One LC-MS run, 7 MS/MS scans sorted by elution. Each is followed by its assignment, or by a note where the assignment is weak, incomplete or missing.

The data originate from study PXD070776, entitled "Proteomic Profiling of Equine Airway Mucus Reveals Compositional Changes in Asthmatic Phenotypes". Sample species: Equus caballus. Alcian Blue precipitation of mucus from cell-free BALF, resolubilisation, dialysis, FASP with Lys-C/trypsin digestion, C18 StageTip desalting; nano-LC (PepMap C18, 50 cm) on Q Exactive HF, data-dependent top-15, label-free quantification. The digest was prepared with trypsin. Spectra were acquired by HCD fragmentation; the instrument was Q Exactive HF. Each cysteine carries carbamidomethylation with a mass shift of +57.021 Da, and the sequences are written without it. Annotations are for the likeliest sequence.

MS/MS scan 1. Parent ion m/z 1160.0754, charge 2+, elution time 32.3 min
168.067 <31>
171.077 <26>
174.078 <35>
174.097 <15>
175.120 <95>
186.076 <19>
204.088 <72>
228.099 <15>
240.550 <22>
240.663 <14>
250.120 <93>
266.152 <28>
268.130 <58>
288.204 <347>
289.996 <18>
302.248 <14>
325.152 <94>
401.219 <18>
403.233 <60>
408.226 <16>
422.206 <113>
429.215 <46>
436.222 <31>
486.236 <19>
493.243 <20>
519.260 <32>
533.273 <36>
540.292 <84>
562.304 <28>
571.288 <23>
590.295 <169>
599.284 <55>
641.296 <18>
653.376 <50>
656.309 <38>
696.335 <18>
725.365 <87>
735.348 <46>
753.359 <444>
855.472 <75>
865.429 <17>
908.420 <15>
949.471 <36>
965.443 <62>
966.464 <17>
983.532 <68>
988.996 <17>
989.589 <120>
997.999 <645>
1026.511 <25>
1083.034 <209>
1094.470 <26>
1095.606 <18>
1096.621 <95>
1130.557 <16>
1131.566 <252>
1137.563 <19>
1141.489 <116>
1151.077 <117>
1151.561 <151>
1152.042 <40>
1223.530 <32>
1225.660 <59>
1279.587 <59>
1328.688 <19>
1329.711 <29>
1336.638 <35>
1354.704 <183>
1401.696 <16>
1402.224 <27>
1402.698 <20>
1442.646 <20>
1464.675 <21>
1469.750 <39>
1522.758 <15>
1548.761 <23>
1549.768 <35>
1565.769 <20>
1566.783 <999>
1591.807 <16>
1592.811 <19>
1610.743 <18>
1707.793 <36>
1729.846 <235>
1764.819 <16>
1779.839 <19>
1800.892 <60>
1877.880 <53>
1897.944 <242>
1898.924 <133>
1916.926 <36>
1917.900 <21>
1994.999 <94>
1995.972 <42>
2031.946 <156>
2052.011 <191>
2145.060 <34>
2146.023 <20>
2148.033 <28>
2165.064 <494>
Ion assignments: 175.120 (y1) | 288.204 (y2) | 403.233 (y3) | 540.292 (y4) | 653.376 (y5) | 855.472 (y7) | 983.532 (y8) | 1096.621 (y9) | 1225.660 (y10) | 1354.704 (y11) | 1566.783 (y13) | 1729.846 (y14) | 865.429 (y14(2+)) | 1800.892 (y15) | 1897.944 (y16) | 949.471 (y16(2+)) | 1994.999 (y17) | 997.999 (y17(2+)) | 2052.011 (y18) | 1026.511 (y18(2+)) | 2165.064 (y19) | 1083.034 (y19(2+)) | 1131.566 (y20(2+)) | 268.130 (b3) | 325.152 (b4) | 422.206 (b5) | 519.260 (b6) | 590.295 (b7) | 753.359 (b8) | 965.443 (b10) | 1223.530 (b12) | 1464.675 (b14) | 1779.839 (b17) | 1916.926 (b18) | 2031.946 (b19) | 1548.761 (y13-18) | 1549.768 (y13-17) | 988.996 (y17-18(2+)) | 2148.033 (y19-17) | 250.120 (b3-18) | 735.348 (b8-18) | 562.304 (a7) | 725.365 (a8) | 1151.077 (parent-18(2+)) | 1151.561 (parent-17(2+)) | 171.077 (internal-P[+15.9949]G) | 266.152 (internal-PPA) | 429.215 (internal-PPAY) | 436.222 (internal-P[+15.9949]GPPA) | 533.273 (internal-PP[+15.9949]GPPA) | 599.284 (internal-P[+15.9949]GPPAY) | 641.296 (internal-PPAYPD)
Putative IDs:
1) GPP[+15.9949]GPPAYPDEELQTTLHDIR: 0.75
Neutral mass: 2318.136 Da

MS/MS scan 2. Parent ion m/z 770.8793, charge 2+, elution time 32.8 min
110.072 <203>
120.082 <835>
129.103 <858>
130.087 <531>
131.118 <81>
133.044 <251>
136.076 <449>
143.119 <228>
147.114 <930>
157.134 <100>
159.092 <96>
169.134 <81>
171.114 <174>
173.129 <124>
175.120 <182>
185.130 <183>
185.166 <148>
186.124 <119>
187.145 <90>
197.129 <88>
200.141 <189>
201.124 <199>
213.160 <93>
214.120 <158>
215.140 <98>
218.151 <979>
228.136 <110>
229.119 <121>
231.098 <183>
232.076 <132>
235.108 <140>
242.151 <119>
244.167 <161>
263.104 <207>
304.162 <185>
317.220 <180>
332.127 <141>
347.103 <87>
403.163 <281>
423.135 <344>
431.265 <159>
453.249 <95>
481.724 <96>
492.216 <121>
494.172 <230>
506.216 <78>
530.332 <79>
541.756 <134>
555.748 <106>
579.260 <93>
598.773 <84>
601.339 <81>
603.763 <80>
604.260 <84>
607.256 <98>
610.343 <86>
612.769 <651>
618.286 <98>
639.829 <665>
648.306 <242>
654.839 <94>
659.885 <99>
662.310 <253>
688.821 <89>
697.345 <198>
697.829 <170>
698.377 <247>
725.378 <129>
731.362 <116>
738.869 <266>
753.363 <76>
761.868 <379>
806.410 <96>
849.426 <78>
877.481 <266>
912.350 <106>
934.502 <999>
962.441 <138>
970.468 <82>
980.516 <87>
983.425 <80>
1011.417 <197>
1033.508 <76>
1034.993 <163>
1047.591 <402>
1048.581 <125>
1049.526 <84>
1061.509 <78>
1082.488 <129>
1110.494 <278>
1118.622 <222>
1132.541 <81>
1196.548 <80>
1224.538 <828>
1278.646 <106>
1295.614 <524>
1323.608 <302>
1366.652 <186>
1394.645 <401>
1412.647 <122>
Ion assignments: 147.114 (y1) | 218.151 (y2) | 317.220 (y3) | 431.265 (y4) | 530.332 (y5) | 877.481 (y8) | 934.502 (y9) | 1047.591 (y10) | 1118.622 (y11) | 1278.646 (y12) | 639.829 (y12(2+)) | 697.345 (y13(2+)) | 263.104 (b2) | 423.135 (b3) | 494.172 (b4) | 607.256 (b5) | 912.350 (b8) | 1011.417 (b9) | 1110.494 (b10) | 1224.538 (b11) | 1323.608 (b12) | 1394.645 (b13) | 129.103 (y1-18) | 130.087 (y1-17) | 200.141 (y2-18) | 201.124 (y2-17) | 235.108 (a2) | 579.260 (a5) | 983.425 (a9) | 1196.548 (a11) | 1295.614 (a12) | 1366.652 (a13) | 761.868 (parent-18(2+)) | 143.119 (internal-LG-28) | 157.134 (internal-AL-28) | 171.114 (internal-LG) | 185.130 (internal-AL) | 186.124 (internal-VN-28) | 214.120 (internal-VN) | 232.076 (internal-CA) | 242.151 (internal-ALG) | 347.103 (internal-DCA) | 120.082 (immonium F) | 133.044 (immonium C(cam))
Putative IDs:
1) FDCALGPEVVNVAK plus a sodium ion in place of a proton (+21.982 Da), site not determined: 0.90
Source protein: Polymeric immunoglobulin receptor (PIGR, A0A9L0T780)
Location: 356-369
Neutral mass: 1539.744 Da

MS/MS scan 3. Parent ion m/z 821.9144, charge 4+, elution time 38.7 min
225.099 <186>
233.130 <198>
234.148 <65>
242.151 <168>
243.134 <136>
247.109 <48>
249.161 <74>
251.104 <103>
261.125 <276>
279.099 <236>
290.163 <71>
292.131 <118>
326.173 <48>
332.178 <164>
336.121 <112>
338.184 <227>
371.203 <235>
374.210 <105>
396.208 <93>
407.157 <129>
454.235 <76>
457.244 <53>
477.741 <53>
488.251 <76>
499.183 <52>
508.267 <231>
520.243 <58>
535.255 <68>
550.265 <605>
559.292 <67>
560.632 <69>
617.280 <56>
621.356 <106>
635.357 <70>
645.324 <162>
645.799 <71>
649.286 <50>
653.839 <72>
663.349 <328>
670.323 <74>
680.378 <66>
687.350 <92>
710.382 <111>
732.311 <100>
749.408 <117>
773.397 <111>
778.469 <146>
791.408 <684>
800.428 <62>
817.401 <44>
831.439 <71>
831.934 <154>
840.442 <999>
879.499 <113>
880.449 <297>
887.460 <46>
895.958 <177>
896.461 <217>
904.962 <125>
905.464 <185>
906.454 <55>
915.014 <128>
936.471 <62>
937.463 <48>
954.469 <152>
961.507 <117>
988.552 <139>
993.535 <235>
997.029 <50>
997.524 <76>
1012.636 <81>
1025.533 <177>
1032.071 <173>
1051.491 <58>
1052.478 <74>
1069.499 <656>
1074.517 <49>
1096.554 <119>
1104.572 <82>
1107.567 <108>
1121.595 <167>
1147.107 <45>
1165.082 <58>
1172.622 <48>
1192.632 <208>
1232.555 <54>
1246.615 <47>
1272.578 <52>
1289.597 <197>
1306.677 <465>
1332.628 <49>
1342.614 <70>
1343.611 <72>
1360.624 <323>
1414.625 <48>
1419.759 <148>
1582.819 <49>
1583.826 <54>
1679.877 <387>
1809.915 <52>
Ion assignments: 234.148 (y2) | 371.203 (y3) | 508.267 (y4) | 621.356 (y5) | 749.408 (y6) | 880.449 (y7) | 993.535 (y8) | 1121.595 (y9) | 1192.632 (y10) | 1306.677 (y11) | 653.839 (y11(2+)) | 1419.759 (y12) | 710.382 (y12(2+)) | 1582.819 (y13) | 1679.877 (y14) | 840.442 (y14(2+)) | 560.632 (y14(3+)) | 904.962 (y15(2+)) | 961.507 (y16(2+)) | 997.029 (y17(2+)) | 1025.533 (y18(2+)) | 225.099 (b2) | 338.184 (b3) | 550.265 (b5) | 663.349 (b6) | 332.178 (b6(2+)) | 791.408 (b7) | 396.208 (b7(2+)) | 954.469 (b8) | 477.741 (b8(2+)) | 1069.499 (b9) | 535.255 (b9(2+)) | 1232.555 (b10) | 1289.597 (b11) | 1360.624 (b12) | 1104.572 (y9-17) | 831.439 (y14-18(2+)) | 831.934 (y14-17(2+)) | 895.958 (y15-18(2+)) | 773.397 (b7-18) | 1051.491 (b9-18) | 1052.478 (b9-17) | 1342.614 (b12-18) | 635.357 (a6) | 1332.628 (a12) | 233.130 (internal-PY-28) | 242.151 (internal-LQ) | 243.134 (internal-LE) | 251.104 (internal-YD-28) | 261.125 (internal-PY) | 279.099 (internal-YD) | 292.131 (internal-QY) | 326.173 (internal-LPD) | 336.121 (internal-DYG) | 374.210 (internal-PYI) | 407.157 (internal-QYD) | 454.235 (internal-PDLQ) | 488.251 (internal-PYIN) | 499.183 (internal-YDYG) | 520.243 (internal-DLQY) | 559.292 (internal-PYINA) | 687.350 (internal-PYINAQ) | 896.461 (y15-18(2+) isotope) | 905.464 (y15(2+) isotope) | 997.524 (y17(2+) isotope) | 1343.611 (b12-18 isotope) | 1583.826 (y13 isotope)
Putative IDs:
1) HSLPDLQYDYGALEPYINAQIMQLHHSK selected as M+3: 0.99
Formula: C148H221N39O44S
Theoretical neutral mass: 3280.5975 Da
Share of listed intensity explained: 82%
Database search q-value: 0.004
Source protein: Superoxide dismutase [Mn], mitochondrial (SOD2, Q9XS41)
Location: 26-53
Neutral mass: 3283.628 Da (M+3 peak)

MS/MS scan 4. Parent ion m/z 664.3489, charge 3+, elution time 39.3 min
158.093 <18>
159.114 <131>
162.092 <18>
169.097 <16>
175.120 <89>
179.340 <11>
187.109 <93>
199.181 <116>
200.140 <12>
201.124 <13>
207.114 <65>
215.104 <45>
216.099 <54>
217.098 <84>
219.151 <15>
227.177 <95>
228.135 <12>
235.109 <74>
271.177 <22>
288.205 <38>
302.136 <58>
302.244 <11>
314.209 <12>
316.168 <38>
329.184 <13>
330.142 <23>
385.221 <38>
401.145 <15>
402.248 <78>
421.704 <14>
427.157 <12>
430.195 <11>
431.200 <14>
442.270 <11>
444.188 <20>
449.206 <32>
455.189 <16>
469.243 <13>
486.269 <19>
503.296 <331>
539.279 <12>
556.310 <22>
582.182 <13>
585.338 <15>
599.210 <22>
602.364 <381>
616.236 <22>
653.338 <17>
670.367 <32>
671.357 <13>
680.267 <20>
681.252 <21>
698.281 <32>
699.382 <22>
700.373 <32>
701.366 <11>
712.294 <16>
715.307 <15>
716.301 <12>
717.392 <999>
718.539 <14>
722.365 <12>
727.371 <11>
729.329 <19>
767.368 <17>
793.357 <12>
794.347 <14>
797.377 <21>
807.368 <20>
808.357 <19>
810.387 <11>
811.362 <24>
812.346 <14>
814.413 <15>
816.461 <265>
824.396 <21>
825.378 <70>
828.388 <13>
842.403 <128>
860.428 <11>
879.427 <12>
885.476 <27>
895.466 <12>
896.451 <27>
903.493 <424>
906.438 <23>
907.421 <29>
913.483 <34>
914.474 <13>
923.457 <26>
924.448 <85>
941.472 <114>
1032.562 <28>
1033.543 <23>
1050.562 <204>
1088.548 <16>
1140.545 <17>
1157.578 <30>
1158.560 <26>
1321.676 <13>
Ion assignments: 175.120 (y1) | 288.205 (y2) | 402.248 (y3) | 503.296 (y4) | 602.364 (y5) | 717.392 (y6) | 816.461 (y7) | 903.493 (y8) | 1050.562 (y9) | 1321.676 (y12) | 227.177 (b2) | 314.209 (b3) | 442.270 (b4) | 556.310 (b5) | 842.403 (b8) | 941.472 (b9) | 1088.548 (b10) | 158.093 (y1-17) | 271.177 (y2-17) | 385.221 (y3-17) | 486.269 (y4-17) | 585.338 (y5-17) | 699.382 (y6-18) | 885.476 (y8-18) | 1033.543 (y9-17) | 539.279 (b5-17) | 767.368 (b7-18) | 824.396 (b8-18) | 825.378 (b8-17) | 923.457 (b9-18) | 924.448 (b9-17) | 199.181 (a2) | 814.413 (a8) | 913.483 (a9) | 159.114 (internal-SV-28) | 169.097 (internal-SV-18) | 187.109 (internal-SV) | 200.140 (internal-NL-28) | 201.124 (internal-LS) | 207.114 (internal-FS-28) | 215.104 (internal-VD) | 216.099 (internal-SQ) | 217.098 (internal-FS-18) | 228.135 (internal-NL) | 235.109 (internal-FS) | 302.136 (internal-SVD) | 329.184 (internal-LSQ) | 330.142 (internal-SQN) | 401.145 (internal-NNN[+0.9840]G) | 430.195 (internal-DVTN) | 444.188 (internal-SQNN) | 449.206 (internal-FSVD)
Putative IDs:
1) ILSQNNN[+0.9840]GVFSVDVTNLR: 0.80
2) ILSQNN[+0.9840]NGVFSVDVTNLR: 0.05
The fragments leave the site open.
Source protein: Polymeric immunoglobulin receptor (PIGR, A0A9L0T780)
Location: 398-415
Neutral mass: 1990.025 Da

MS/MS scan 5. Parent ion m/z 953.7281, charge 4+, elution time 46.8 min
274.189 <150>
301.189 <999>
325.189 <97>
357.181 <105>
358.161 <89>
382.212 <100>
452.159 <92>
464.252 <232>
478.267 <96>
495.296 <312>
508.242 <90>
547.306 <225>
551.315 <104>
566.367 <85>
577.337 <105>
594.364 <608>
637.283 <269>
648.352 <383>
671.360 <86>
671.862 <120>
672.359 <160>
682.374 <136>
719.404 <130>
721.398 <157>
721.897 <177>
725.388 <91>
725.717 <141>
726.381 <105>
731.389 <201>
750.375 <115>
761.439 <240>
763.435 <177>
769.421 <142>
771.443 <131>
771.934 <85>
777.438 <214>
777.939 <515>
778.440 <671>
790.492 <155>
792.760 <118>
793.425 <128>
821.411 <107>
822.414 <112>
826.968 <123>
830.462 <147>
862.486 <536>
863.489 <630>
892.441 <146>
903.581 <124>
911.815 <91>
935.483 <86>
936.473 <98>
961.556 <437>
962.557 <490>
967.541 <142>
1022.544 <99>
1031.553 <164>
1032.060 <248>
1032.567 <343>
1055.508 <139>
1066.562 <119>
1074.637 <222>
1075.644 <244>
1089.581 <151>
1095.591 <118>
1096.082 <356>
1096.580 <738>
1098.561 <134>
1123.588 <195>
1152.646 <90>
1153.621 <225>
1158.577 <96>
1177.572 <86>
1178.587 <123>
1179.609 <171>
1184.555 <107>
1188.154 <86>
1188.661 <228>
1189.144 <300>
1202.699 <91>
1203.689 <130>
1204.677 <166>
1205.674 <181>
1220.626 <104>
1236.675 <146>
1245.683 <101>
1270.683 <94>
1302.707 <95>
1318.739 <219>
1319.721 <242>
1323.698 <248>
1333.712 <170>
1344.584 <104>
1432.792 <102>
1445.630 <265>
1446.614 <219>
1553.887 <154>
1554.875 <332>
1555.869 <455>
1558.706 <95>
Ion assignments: 301.189 (y3) | 464.252 (y4) | 892.441 (y8) | 1055.508 (y9) | 1184.555 (y10) | 1344.584 (y11) | 1445.630 (y12) | 1558.706 (y13) | 325.189 (b3) | 382.212 (b4) | 495.296 (b5) | 594.364 (b6) | 790.492 (b8) | 478.267 (b5-17) | 577.337 (b6-17) | 566.367 (a6)
Putative IDs:
1) NPLGLVPVLENSQGQLIYESTITCEYLDEAYPGK selected as M+1: 0.70
2) NPLGLVPVLEN[+0.9840]SQGQLIYESTITCEYLDEAYPGK: 0.10
The extra dalton could be deamidation or an isotope peak.
Source protein: Glutathione S-transferase omega (GSTO1, A0A5F5PNA8)
Location: 102-135
Neutral mass: 3810.883 Da (M+1 peak)

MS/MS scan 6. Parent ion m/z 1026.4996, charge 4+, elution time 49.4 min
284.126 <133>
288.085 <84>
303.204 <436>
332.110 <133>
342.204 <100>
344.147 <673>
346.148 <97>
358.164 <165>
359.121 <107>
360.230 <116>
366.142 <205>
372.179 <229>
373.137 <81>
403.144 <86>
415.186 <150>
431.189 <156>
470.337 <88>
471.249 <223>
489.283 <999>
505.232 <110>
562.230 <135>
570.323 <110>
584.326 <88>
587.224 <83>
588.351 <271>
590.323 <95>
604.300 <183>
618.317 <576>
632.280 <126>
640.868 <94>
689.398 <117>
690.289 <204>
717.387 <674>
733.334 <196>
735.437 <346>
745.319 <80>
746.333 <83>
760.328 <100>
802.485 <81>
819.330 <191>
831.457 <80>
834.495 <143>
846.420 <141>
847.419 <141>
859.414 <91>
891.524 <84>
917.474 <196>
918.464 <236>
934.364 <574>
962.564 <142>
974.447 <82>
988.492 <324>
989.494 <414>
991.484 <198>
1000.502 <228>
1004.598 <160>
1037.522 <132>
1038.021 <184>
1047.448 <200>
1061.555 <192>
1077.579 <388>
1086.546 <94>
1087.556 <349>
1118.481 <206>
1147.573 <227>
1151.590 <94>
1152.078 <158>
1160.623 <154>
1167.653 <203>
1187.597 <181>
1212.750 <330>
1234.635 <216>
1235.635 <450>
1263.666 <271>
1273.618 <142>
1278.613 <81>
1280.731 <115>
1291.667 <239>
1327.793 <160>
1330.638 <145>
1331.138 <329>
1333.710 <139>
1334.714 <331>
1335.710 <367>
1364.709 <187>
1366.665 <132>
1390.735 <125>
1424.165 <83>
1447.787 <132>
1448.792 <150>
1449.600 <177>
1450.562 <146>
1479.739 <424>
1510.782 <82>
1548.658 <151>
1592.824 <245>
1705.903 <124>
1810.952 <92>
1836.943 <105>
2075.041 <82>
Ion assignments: 303.204 (y3) | 489.283 (y4) | 588.351 (y5) | 834.495 (y7) | 962.564 (y8) | 1077.579 (y9) | 1263.666 (y10) | 1364.709 (y11) | 1479.739 (y12) | 1592.824 (y13) | 1705.903 (y14) | 1836.943 (y15) | 360.230 (b3) | 618.317 (b5) | 717.387 (b6) | 1000.502 (b9) | 1147.573 (b10) | 1278.613 (b11) | 590.323 (a5) | 284.126 (internal-PGE) | 332.110 (internal-TDD) | 342.204 (internal-VIE) | 358.164 (internal-EEV) | 372.179 (internal-IEE) | 373.137 (internal-QED) | 471.249 (internal-VIEE)
Putative IDs:
1) FVIEEVPGEFMQEDLATDDVMLLDTWDQVFVWVGK selected as M+2: 0.90
2) FVIEEVPGEFMQ[+0.9840]EDLATDDVMLLDTWDQVFVWVGK selected as M+1: 0.05
The extra dalton could be deamidation or an isotope peak.
Formula: C189H278N40O58S2
Theoretical neutral mass: 4099.9475 Da
Share of listed intensity explained: 34%
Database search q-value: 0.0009
Neutral mass: 4101.969 Da (M+2 peak)

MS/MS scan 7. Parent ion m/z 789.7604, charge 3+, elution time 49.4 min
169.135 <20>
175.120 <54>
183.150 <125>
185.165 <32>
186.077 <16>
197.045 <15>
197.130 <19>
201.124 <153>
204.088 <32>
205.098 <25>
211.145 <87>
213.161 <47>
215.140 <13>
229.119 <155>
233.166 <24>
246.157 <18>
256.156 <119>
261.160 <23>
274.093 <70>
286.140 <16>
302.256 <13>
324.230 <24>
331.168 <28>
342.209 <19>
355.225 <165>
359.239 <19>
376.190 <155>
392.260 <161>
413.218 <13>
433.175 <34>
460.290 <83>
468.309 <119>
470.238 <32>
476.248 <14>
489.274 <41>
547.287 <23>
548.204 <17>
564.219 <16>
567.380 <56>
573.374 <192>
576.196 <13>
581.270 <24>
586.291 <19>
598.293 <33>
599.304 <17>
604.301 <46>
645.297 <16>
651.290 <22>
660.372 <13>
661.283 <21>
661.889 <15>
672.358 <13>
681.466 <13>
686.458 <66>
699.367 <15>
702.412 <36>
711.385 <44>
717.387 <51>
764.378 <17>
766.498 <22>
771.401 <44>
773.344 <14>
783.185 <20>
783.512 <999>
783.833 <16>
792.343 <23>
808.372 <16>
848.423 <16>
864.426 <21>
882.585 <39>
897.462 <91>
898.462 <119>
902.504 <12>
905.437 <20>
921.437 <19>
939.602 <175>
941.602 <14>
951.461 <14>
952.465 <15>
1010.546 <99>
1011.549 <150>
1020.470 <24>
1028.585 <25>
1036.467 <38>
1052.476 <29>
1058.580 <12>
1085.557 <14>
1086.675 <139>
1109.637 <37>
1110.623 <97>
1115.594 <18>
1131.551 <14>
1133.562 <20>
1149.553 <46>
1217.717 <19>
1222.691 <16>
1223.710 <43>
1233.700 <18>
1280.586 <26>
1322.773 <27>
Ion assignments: 175.120 (y1) | 246.157 (y2) | 359.239 (y3) | 460.290 (y4) | 573.374 (y5) | 686.458 (y6) | 783.512 (y7) | 392.260 (y7(2+)) | 882.585 (y8) | 939.602 (y9) | 1086.675 (y10) | 1217.717 (y11) | 229.119 (b2) | 376.190 (b3) | 489.274 (b4) | 604.301 (b5) | 717.387 (b6) | 864.426 (b7) | 921.437 (b8) | 1036.467 (b9) | 1149.553 (b10) | 1280.586 (b11) | 586.291 (b5-18) | 699.367 (b6-18) | 1085.557 (b10-64) | 1131.551 (b10-18) | 201.124 (a2) | 169.135 (internal-VP-28) | 183.150 (internal-PI-28) | 197.130 (internal-VP) | 205.098 (internal-FG) | 211.145 (internal-PI) | 215.140 (internal-IT) | 233.166 (internal-LF-28) | 261.160 (internal-LF) | 286.140 (internal-GDL) | 324.230 (internal-PII) | 433.175 (internal-DLM[+15.9949]G)
Putative IDs:
1) DLFLDLM[+15.9949]GDLMFGVPIITLAR selected as M+1: 0.95
2) DLFLDLMGDLM[+15.9949]FGVPIITLAR selected as M+1: 0.05
The fragments leave the site open.
Formula: C109H176N24O30S2
Theoretical neutral mass: 2365.2426 Da
Share of listed intensity explained: 59%
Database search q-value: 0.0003
Source protein: Carboxylic ester hydrolase (LOC100050685, A0A9L0SFT5)
Location: 401-421
Neutral mass: 2366.259 Da (M+1 peak)